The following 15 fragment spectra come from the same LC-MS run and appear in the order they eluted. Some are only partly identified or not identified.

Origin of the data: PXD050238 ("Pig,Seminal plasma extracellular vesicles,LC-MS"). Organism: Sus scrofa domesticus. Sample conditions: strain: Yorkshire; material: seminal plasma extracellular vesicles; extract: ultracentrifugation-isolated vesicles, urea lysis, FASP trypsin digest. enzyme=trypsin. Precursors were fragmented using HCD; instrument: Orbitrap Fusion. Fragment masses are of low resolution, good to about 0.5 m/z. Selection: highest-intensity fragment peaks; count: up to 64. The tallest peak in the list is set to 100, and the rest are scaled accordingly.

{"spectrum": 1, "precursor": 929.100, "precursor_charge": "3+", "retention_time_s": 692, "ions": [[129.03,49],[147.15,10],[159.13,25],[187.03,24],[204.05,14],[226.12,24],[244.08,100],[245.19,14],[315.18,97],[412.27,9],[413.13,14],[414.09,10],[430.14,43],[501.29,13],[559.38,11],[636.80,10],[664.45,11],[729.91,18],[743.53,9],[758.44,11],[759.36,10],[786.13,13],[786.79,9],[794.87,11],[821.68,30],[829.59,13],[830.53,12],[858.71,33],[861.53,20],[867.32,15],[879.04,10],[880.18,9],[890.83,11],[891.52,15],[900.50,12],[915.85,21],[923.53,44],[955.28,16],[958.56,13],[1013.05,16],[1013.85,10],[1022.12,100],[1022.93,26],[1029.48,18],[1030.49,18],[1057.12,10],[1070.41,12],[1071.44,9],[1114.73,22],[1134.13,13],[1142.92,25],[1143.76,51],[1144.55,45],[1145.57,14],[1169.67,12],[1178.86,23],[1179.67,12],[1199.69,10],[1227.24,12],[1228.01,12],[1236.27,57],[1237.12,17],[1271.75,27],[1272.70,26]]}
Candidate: DKQ[+0.9840]GEYRFTTTQ[+0.9840]PPQESVDWWGK (25%) or DKQ[+0.9840]GEYRFTTTQPPQ[+0.9840]ESVDWWGK (20%)
The doubt is over which residue is modified.
Identified fragments, taking the likeliest candidate:
m/z 129.03: y1-H2O
m/z 147.15: y1
m/z 159.13: Imm-W
m/z 187.03: b3++ or y2-NH3
m/z 204.05: y2
m/z 226.12: b2-H2O
m/z 244.08: b2
m/z 412.27: b4-H2O
m/z 413.13: b4-NH3
m/z 430.14: b4
m/z 890.83: b15++ or y22+++
m/z 923.53: parent-H2O+++
m/z 955.28: b16++
m/z 1178.86: y19++
m/z 1271.75: y21++

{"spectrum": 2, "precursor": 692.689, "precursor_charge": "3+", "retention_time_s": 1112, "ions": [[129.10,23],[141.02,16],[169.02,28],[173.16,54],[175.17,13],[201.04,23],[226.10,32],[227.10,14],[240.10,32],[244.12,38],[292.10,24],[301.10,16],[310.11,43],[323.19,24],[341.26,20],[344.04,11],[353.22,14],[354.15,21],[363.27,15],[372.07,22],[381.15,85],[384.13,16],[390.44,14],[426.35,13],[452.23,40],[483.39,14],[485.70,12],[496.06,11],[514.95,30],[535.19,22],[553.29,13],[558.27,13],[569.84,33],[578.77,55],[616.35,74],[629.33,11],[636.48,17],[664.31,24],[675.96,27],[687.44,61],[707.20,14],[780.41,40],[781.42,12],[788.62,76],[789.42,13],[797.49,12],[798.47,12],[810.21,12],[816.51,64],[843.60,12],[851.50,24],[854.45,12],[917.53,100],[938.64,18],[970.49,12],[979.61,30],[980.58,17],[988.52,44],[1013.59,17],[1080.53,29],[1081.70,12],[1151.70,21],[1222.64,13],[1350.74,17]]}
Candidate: VTN[+0.9840]GQPQQAATGAASGGYIKR (65%) or VTNGQ[+0.9840]PQQAATGAASGGYIKR (15%) or VTNGQPQ[+0.9840]QAATGAASGGYIKR (10%)
The doubt is over which residue is modified.
Identified fragments, taking the likeliest candidate:
m/z 173.16: a2
m/z 175.17: y1
m/z 201.04: b2
m/z 426.35: y8++
m/z 636.48: y5
m/z 675.96: y14++
m/z 780.41: y7
m/z 781.42: y7 isotope
m/z 788.62: y16++
m/z 843.60: y17-H2O++
m/z 851.50: y8
m/z 854.45: b8
m/z 938.64: y19++
m/z 979.61: y10
m/z 980.58: y10 isotope
m/z 1080.53: y11
m/z 1081.70: y11 isotope
m/z 1151.70: y12
m/z 1222.64: y13
m/z 1350.74: y14

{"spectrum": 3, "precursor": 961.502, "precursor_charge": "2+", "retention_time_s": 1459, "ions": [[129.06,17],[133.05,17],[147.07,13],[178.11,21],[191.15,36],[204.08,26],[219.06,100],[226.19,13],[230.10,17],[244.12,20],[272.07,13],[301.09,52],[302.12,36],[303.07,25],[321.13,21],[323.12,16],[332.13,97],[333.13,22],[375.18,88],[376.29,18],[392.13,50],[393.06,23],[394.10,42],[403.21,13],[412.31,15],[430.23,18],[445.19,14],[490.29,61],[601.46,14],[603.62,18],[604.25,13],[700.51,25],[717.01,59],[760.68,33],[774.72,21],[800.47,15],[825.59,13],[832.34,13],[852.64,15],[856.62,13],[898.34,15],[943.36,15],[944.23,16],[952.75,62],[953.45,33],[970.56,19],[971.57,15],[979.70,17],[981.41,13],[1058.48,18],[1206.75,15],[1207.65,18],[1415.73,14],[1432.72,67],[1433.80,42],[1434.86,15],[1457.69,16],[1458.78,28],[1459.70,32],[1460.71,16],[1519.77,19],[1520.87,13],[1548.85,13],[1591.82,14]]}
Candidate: AFLASPEHVNRPIN[+0.9840]GNGK (95%)
Chemical formula: C84H132N26O26; Backbone bonds with an ion: 9 of 17; Order not fixed by the main ion series: A1-F2, P6-E7, H8-V9, N10-N14, G15-N16
Identified fragments:
m/z 129.06: y1-H2O
m/z 147.07: y1
m/z 191.15: a2
m/z 204.08: y2
m/z 219.06: b2
m/z 301.09: y3-NH3
m/z 332.13: b3
m/z 375.18: y4
m/z 376.29: y4 isotope
m/z 403.21: b4
m/z 490.29: b5 or y5
m/z 717.01: y13++ or b13++
m/z 760.68: y14++
m/z 852.64: y16++
m/z 952.75: parent-H2O++
m/z 970.56: y9
m/z 1206.75: y11
m/z 1415.73: b13-NH3 or y13-NH3
m/z 1432.72: y13
m/z 1433.80: y13 isotope
m/z 1519.77: y14
m/z 1520.87: y14 isotope

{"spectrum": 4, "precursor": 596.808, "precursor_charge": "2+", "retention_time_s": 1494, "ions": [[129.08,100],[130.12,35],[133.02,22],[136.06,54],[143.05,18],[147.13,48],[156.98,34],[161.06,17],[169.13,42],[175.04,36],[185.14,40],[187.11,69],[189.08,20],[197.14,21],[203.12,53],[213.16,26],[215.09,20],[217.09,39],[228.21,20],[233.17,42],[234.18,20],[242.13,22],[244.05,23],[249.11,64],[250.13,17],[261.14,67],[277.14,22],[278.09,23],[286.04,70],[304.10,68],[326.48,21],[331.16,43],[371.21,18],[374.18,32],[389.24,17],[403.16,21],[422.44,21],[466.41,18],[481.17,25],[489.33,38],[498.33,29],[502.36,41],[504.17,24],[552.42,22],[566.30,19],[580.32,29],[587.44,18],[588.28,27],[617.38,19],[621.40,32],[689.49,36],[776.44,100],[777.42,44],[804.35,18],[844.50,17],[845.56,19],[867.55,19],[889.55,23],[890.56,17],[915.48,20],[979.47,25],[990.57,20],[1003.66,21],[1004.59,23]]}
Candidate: SN[+0.9840]TISTVDLNK (98%)
Chemical formula: C49H85N13O21; Backbone bonds with an ion: 8 of 10; Order not fixed by the main ion series: S1-N2, T6-V7
Identified fragments:
m/z 129.08: y1-H2O
m/z 147.13: y1
m/z 175.04: a2
m/z 185.14: b2-H2O
m/z 203.12: b2
m/z 261.14: y2
m/z 304.10: b3
m/z 374.18: y3
m/z 389.24: a4
m/z 489.33: y4
m/z 504.17: b5
m/z 689.49: y6
m/z 776.44: y7
m/z 777.42: y7 isotope
m/z 889.55: y8
m/z 915.48: b9-NH3
m/z 990.57: y9

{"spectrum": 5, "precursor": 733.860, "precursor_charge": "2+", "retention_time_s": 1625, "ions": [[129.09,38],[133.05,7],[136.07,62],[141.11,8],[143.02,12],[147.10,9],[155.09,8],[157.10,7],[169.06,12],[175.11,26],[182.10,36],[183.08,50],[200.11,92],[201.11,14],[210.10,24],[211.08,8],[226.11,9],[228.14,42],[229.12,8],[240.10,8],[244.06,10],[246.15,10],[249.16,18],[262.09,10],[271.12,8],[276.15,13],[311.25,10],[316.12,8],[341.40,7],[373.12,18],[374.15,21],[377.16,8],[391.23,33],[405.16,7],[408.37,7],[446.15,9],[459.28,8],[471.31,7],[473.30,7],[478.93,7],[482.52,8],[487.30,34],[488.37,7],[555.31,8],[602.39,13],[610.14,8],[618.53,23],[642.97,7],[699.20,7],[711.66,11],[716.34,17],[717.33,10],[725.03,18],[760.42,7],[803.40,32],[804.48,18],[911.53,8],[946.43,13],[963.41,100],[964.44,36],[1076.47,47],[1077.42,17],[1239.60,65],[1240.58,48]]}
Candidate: QVYIC[+57.0215]SNNIQ[+0.9840]AR (50%) or QVYIC[+57.0215]SNN[+0.9840]IQAR (40%)
The doubt is over which residue is modified.
Identified fragments, taking the likeliest candidate:
m/z 136.07: Imm-Y
m/z 157.10: y1-H2O
m/z 175.11: y1
m/z 200.11: a2
m/z 210.10: b2-H2O
m/z 228.14: b2
m/z 246.15: y2
m/z 373.12: b3-H2O
m/z 374.15: b3-NH3
m/z 391.23: b3
m/z 471.31: y4-NH3
m/z 473.30: y8-H2O++
m/z 487.30: b4-NH3
m/z 602.39: y5
m/z 716.34: y6
m/z 717.33: y6 isotope
m/z 725.03: parent-H2O++
m/z 803.40: y7
m/z 804.48: y7 isotope
m/z 946.43: y8-NH3
m/z 963.41: y8
m/z 964.44: y8 isotope
m/z 1076.47: y9
m/z 1077.42: y9 isotope
m/z 1239.60: y10
m/z 1240.58: y10 isotope

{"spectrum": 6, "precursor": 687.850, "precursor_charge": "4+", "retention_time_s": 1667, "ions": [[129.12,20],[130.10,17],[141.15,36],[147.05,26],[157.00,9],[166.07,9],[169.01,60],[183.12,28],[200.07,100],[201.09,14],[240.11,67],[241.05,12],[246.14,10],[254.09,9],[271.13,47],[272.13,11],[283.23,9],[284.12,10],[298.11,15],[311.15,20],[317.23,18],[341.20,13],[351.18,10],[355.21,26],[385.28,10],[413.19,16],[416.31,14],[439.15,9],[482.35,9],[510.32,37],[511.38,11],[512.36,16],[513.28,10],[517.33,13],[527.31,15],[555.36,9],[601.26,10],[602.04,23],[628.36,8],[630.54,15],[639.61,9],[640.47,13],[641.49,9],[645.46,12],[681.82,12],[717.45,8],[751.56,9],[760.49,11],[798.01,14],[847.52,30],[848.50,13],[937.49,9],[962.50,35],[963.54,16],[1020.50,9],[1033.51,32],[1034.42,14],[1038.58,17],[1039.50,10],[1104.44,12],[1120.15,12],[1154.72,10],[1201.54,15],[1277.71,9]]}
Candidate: AQAPAAPADEVKPAETPAAN[+0.9840]SDQTVAVK (95%)
Chemical formula: C117H190N32O44; Backbone bonds with an ion: 16 of 27; Order not fixed by the main ion series: A1-Q2, P4-A5, P7-T16
Identified fragments:
m/z 129.12: y1-H2O
m/z 147.05: y1
m/z 183.12: b2-NH3
m/z 200.07: b2
m/z 246.14: y2
m/z 254.09: b3-NH3
m/z 271.13: b3
m/z 317.23: y3
m/z 351.18: b4-NH3
m/z 416.31: y4
m/z 439.15: b5
m/z 510.32: b6
m/z 511.38: b6 isotope
m/z 517.33: y5
m/z 601.26: y12++
m/z 628.36: y6-NH3
m/z 645.46: y6
m/z 760.49: y7
m/z 847.52: y8
m/z 848.50: y8 isotope
m/z 962.50: y9
m/z 963.54: y9 isotope
m/z 1033.51: y10
m/z 1034.42: y10 isotope
m/z 1104.44: y11
m/z 1120.15: y22++
m/z 1201.54: y12

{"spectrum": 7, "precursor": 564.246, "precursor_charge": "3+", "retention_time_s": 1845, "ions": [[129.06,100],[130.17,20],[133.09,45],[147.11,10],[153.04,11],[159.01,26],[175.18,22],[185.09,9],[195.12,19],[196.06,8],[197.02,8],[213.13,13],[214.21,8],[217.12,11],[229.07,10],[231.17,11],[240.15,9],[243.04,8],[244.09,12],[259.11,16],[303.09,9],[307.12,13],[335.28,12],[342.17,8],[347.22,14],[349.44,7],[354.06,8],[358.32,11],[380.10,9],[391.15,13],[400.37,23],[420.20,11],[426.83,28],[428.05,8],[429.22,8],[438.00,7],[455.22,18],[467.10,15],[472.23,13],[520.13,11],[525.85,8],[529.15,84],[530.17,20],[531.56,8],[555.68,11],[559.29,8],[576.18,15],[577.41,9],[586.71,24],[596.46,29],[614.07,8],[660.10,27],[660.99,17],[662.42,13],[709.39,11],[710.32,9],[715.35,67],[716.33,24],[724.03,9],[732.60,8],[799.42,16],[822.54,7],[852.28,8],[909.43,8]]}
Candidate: N[+0.9840]Q[+0.9840]KFDFGHWGHC[+57.0215]R (45%)
Identified fragments:
m/z 159.01: Imm-W
m/z 175.18: y1
m/z 217.12: a2
m/z 335.28: y2
m/z 358.32: y5++
m/z 420.20: b7++
m/z 426.83: y6++
m/z 455.22: y7++ or y3-NH3
m/z 472.23: y3
m/z 529.15: y4 or y8++
m/z 660.10: y10++
m/z 715.35: y5
m/z 716.33: y5 isotope
m/z 724.03: y11++
m/z 852.28: y6
m/z 909.43: y7

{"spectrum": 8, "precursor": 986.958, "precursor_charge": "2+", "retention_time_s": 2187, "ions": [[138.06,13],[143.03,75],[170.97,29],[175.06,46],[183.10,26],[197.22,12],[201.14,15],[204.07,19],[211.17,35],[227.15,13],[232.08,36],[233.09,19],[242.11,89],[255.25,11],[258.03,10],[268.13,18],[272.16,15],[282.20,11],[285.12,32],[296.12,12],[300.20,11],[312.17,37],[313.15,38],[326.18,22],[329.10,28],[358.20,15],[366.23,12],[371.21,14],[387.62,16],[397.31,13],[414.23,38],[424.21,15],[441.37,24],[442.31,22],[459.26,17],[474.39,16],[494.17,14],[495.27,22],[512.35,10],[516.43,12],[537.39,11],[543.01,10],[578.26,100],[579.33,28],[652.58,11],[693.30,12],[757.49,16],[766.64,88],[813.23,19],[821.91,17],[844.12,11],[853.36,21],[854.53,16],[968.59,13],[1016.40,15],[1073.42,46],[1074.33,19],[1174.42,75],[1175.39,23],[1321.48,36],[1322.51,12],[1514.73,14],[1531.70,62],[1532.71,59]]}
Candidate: GIAAEPLFTGYC[+57.0215]N[+0.9840]HEHR (98%)
Chemical formula: C86H125N25O27S; Backbone bonds with an ion: 13 of 16; Order not fixed by the main ion series: G1-I2, P6-L7, H14-E15
Identified fragments:
m/z 143.03: a2
m/z 170.97: b2
m/z 175.06: y1
m/z 242.11: b3
m/z 296.12: b4-NH3
m/z 312.17: y2
m/z 313.15: b4
m/z 414.23: a5
m/z 424.21: b5-H2O or y3-NH3
m/z 537.39: y8++
m/z 578.26: y4
m/z 579.33: y4 isotope
m/z 693.30: y5
m/z 757.49: y12-H2O++
m/z 766.64: y12++ or b14++
m/z 853.36: y6
m/z 1016.40: y7
m/z 1073.42: y8
m/z 1074.33: y8 isotope
m/z 1174.42: y9
m/z 1175.39: y9 isotope
m/z 1321.48: y10
m/z 1322.51: y10 isotope
m/z 1514.73: b14-H2O
m/z 1531.70: y12

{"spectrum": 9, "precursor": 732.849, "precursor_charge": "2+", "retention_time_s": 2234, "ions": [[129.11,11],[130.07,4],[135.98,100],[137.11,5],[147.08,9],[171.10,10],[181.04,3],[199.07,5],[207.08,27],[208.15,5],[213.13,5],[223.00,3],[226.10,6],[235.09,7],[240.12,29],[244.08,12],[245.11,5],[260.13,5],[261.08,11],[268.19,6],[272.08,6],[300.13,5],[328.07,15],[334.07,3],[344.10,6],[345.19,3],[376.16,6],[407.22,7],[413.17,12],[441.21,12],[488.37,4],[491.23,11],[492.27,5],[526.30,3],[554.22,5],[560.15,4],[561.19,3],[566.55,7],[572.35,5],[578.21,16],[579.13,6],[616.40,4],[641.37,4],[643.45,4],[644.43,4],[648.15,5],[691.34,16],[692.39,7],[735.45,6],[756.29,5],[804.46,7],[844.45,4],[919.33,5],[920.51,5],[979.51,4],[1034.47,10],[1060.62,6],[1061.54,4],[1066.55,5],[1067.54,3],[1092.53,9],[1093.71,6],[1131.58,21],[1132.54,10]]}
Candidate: IGYPDDIISN[+0.9840]DNK (95%)
Chemical formula: C63H97N15O25; Backbone bonds with an ion: 10 of 12; Order not fixed by the main ion series: I1-G2
Identified fragments:
m/z 129.11: y1-H2O
m/z 135.98: Imm-Y
m/z 147.08: y1
m/z 171.10: b2
m/z 244.08: y2-NH3
m/z 261.08: y2
m/z 334.07: b3
m/z 376.16: y3
m/z 413.17: b4-H2O
m/z 491.23: y4
m/z 560.15: y5-H2O
m/z 578.21: y5
m/z 579.13: y5 isotope
m/z 691.34: y6
m/z 692.39: y6 isotope
m/z 756.29: b7-H2O
m/z 804.46: y7
m/z 1034.47: y9
m/z 1131.58: y10
m/z 1132.54: y10 isotope

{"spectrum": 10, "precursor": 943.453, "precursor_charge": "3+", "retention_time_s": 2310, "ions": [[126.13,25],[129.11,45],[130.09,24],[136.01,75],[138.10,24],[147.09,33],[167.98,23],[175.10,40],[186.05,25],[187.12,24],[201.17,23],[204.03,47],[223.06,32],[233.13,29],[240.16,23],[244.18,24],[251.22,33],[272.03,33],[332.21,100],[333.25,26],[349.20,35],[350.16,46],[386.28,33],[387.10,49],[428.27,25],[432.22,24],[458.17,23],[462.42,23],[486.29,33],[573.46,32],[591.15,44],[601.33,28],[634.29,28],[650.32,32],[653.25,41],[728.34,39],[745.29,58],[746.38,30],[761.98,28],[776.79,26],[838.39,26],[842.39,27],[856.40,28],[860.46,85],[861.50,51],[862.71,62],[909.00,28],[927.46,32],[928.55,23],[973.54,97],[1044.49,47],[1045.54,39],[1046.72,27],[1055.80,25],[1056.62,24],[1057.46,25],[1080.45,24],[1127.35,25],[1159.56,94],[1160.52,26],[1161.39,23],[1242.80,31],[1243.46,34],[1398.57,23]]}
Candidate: YSVLQQHAEAN[+0.9840]GVDGVDALDTASHTTK (95%)
Chemical formula: C119H186N34O46; Backbone bonds with an ion: 16 of 26; Order not fixed by the main ion series: Y1-S2, L4-Q6, E9-G12, D14-V16, T21-A22
Identified fragments:
m/z 126.13: b2++
m/z 129.11: y1-H2O
m/z 136.01: Imm-Y
m/z 147.09: y1
m/z 175.10: y3++
m/z 223.06: a2
m/z 233.13: b2-H2O
m/z 251.22: b2
m/z 332.21: y3-NH3 or b3-H2O
m/z 349.20: y3
m/z 350.16: b3
m/z 486.29: y4
m/z 573.46: y5
m/z 650.32: b12++
m/z 745.29: y7
m/z 746.38: y7 isotope
m/z 776.79: b15-H2O++
m/z 838.39: b7-H2O
m/z 842.39: y8-H2O or y17-H2O++
m/z 856.40: b7
m/z 860.46: y8
m/z 861.50: y8 isotope
m/z 927.46: b8
m/z 973.54: y9
m/z 1044.49: y10
m/z 1045.54: y10 isotope
m/z 1055.80: y21++
m/z 1159.56: y11
m/z 1160.52: y11 isotope
m/z 1398.57: b13

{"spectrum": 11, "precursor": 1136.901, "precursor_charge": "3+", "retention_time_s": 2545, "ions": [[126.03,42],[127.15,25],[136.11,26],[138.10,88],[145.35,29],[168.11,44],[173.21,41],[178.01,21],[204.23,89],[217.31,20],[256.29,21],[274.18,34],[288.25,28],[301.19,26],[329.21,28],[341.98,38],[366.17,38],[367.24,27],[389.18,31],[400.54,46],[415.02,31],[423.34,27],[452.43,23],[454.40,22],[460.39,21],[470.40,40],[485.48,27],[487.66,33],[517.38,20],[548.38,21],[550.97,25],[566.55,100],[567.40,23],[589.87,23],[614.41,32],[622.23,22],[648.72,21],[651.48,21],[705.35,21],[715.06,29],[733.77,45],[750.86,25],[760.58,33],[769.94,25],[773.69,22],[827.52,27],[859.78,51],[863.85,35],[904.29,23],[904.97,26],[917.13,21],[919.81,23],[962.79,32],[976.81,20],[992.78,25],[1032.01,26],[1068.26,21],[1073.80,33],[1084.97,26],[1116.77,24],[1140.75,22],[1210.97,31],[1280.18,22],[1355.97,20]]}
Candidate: TADTVSGTVGTYRTLDPDQ[+0.9840]PASQSVVGHPPAPGK picked at isotope +1 (35%) or TADTVSGTVGTYRTLDPDQPASQ[+0.9840]SVVGHPPAPGK picked at isotope +1 (35%) or TADTVSGTVGTYRTLDPDQPASQSVVGHPPAPGK picked at isotope +2 (10%)
The extra dalton could be deamidation or an isotope peak.
Identified fragments, taking the likeliest candidate:
m/z 136.11: Imm-Y
m/z 173.21: b2
m/z 204.23: y2
m/z 288.25: b3
m/z 301.19: y3
m/z 389.18: b4
m/z 452.43: y5-NH3
m/z 460.39: a5
m/z 470.40: b5-H2O
m/z 548.38: y6-H2O
m/z 566.55: y6
m/z 567.40: y6 isotope
m/z 614.41: b7-H2O
m/z 715.06: y15++
m/z 760.58: y8
m/z 859.78: y9 or y25+++
m/z 917.13: b18-H2O++

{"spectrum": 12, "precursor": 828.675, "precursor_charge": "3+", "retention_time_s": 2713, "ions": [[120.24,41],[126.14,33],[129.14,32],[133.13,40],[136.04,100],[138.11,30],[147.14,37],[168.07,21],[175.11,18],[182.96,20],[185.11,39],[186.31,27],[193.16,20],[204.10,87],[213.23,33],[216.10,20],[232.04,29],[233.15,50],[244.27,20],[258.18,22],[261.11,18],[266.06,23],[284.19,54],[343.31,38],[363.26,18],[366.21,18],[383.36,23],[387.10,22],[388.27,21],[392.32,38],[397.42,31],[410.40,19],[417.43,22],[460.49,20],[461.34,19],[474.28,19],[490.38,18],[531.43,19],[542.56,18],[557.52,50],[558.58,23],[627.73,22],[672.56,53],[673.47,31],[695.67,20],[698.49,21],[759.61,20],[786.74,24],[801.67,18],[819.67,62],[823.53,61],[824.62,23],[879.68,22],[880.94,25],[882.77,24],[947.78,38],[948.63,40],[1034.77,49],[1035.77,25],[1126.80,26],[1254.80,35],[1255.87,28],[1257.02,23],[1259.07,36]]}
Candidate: C[+57.0215]AC[+57.0215]SSQEPYFGYSGAFN[+0.9840]C[+57.0215]LHK (98%)
Chemical formula: C107H150N28O35S3; Backbone bonds with an ion: 12 of 20; Order not fixed by the main ion series: C1-C3, S4-E7, P8-Y9, G11-Y12, G14-A15
Identified fragments:
m/z 120.24: Imm-F
m/z 133.13: a1
m/z 136.04: Imm-Y
m/z 147.14: y1
m/z 284.19: y2
m/z 392.32: b3
m/z 397.42: y3
m/z 410.40: y6++
m/z 542.56: b9++
m/z 557.52: y4
m/z 558.58: y4 isotope
m/z 672.56: y5
m/z 801.67: y6-H2O
m/z 819.67: y6
m/z 823.53: b7
m/z 824.62: b7 isotope
m/z 947.78: y8
m/z 1034.77: y9
m/z 1035.77: y9 isotope
m/z 1254.80: y11
m/z 1255.87: y11 isotope

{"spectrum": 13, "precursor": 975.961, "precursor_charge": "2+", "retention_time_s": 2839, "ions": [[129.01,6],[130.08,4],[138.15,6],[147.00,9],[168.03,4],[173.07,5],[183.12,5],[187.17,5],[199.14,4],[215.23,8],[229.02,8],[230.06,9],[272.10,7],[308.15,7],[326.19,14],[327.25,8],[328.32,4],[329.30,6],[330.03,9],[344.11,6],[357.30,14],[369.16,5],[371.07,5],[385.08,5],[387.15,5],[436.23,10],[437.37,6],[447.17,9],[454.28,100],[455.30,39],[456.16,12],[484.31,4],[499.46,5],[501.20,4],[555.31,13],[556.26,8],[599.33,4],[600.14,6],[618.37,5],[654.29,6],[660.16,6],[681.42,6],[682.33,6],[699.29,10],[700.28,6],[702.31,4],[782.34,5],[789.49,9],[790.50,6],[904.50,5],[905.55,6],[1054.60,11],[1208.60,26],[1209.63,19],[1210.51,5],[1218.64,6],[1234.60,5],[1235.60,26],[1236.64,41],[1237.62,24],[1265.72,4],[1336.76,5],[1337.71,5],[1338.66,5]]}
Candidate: GN[+0.9840]VDNNTPYAN[+0.9840]SFTPPIK (98%)
Chemical formula: C86H127N21O31; Backbone bonds with an ion: 13 of 17; Order not fixed by the main ion series: G1-N2, P8-A10, P16-I17
Identified fragments:
m/z 129.01: y1-H2O
m/z 147.00: y1
m/z 173.07: b2
m/z 272.10: b3
m/z 357.30: y3
m/z 369.16: b4-H2O
m/z 387.15: b4
m/z 436.23: y4-H2O
m/z 454.28: y4
m/z 455.30: y4 isotope
m/z 501.20: b5
m/z 555.31: y5
m/z 618.37: y11++
m/z 699.29: b7-NH3
m/z 700.28: b7-NH3 isotope
m/z 702.31: y6
m/z 789.49: y7
m/z 904.50: y8
m/z 1218.64: y11-NH3
m/z 1235.60: y11
m/z 1336.76: y12

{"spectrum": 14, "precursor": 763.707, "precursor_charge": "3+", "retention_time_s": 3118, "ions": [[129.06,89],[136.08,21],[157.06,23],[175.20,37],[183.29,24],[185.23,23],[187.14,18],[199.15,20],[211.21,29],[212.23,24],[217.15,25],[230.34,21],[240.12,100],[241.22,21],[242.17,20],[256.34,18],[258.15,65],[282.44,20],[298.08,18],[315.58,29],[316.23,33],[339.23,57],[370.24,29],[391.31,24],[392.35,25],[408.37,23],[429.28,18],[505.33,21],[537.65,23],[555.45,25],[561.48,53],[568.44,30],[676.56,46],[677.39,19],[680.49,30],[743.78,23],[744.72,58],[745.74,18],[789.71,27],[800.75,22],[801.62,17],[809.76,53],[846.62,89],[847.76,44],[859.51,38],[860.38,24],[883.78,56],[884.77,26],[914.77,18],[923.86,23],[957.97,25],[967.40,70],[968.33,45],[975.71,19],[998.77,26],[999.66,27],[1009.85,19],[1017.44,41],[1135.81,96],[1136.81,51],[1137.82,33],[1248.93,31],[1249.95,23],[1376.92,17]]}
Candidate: EQVSEVLQQIHN[+0.9840]GSC[+57.0215]GAIYR (95%)
Chemical formula: C96H153N29O34S; Backbone bonds with an ion: 10 of 19; Order not fixed by the main ion series: E1-Q2, E5-V6, L7-Q8, G13-Y19
Identified fragments:
m/z 175.20: y1
m/z 230.34: a2
m/z 258.15: b2
m/z 555.45: b5-H2O
m/z 561.48: y5-H2O
m/z 568.44: y10++
m/z 800.75: y14-H2O++
m/z 809.76: y14++
m/z 883.78: y8
m/z 914.77: y16-H2O++
m/z 923.86: y16++
m/z 967.40: y17++
m/z 998.77: y9
m/z 1135.81: y10
m/z 1136.81: y10 isotope
m/z 1248.93: y11
m/z 1249.95: y11 isotope
m/z 1376.92: y12

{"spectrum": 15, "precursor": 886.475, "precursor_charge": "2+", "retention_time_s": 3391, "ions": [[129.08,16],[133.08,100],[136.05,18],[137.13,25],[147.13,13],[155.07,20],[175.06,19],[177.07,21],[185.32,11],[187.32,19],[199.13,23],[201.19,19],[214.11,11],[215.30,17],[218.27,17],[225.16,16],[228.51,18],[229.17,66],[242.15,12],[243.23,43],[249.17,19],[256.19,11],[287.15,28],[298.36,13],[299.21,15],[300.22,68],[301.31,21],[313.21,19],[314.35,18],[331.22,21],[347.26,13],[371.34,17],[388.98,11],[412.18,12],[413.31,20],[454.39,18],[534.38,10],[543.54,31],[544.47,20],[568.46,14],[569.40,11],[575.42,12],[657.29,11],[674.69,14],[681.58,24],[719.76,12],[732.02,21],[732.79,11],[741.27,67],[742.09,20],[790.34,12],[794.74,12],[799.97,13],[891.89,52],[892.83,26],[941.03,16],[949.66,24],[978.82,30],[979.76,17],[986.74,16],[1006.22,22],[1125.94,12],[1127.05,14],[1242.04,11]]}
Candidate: LYGPTN[+0.9840]FSPIINHVAK (85%)
Chemical formula: C83H126N20O23; Backbone bonds with an ion: 7 of 15; Order not fixed by the main ion series: L1-N6, F7-S8, P9-I10, H13-V14
Identified fragments:
m/z 147.13: y1
m/z 218.27: y2
m/z 413.31: b4-H2O
m/z 454.39: y4
m/z 568.46: y5
m/z 681.58: y6
m/z 794.74: y7 or b7
m/z 891.89: y8
m/z 892.83: y8 isotope
m/z 978.82: y9 or b9
m/z 1125.94: y10